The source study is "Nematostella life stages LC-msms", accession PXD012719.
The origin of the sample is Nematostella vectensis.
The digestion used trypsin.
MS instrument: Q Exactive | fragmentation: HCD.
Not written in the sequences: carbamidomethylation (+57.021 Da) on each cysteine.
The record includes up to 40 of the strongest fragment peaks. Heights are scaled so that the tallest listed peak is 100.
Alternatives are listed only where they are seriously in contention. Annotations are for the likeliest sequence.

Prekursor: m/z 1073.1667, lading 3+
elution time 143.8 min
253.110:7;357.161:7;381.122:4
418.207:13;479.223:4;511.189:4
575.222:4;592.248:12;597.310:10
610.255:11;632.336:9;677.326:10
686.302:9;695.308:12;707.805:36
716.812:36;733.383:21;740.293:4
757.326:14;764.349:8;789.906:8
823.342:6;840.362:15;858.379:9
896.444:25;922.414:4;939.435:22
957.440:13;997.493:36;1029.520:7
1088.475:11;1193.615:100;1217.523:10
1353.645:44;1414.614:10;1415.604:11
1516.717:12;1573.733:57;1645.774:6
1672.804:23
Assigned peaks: 418.207: y(3) +NER, 632.336: y(5) +TL, 733.383: y(6) +T, 896.444: y(7) +Y, 997.493: y(8) +T, 1193.615: y(10) +PV, 597.310: y(10)^2, 1353.645: y(11) +C, 677.326: y(11)^2, 1516.717: y(12) +Y, 1573.733: y(13) +G, 1672.804: y(14) +V, 511.189: b(4), 610.255: b(5) +V, 757.326: b(6) +F, 858.379: b(7) +T, 957.440: b(8) +V, 479.223: b(8)^2, 1088.475: b(9) +M, 1217.523: b(10) +E, 716.812: b(12)^2 +NT, 592.248: b(5)-H2O, 740.293: b(6)-NH3, 840.362: b(7)-H2O, 939.435: b(8)-H2O, 1414.614: b(12)-H2O, 707.805: b(12)-H2O^2, 764.349: b(13)-H2O^2, 357.161: CPV internal, 381.122: GYC internal
Possible peptides:
1) (carb)-HENSVFTVMENTLVGYCPVTYTTLNER | 75%
2) something else | 25%
Observed mass: 3216.478 Da